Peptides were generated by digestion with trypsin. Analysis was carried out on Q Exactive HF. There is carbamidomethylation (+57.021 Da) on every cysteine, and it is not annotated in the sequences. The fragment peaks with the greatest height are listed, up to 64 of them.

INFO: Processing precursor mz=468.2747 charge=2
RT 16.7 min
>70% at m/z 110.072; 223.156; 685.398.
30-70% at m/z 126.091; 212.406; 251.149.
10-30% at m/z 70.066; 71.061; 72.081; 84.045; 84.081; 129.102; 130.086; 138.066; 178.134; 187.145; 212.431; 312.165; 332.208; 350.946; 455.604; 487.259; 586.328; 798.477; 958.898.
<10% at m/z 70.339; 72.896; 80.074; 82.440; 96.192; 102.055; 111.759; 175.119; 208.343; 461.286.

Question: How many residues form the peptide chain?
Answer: Residues: 9.

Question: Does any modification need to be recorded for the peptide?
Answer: Negative.

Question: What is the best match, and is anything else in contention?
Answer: {"HIVVGTPGR": "near certain, 99%"}

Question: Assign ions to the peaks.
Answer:
175.119	y1
487.259	y5
586.328	y6
685.398	y7
798.477	y8
251.149	b2
312.165	y3-NH3
332.208	b3-H2O
223.156	a2
70.066	P immonium
72.081	V immonium
110.072	H immonium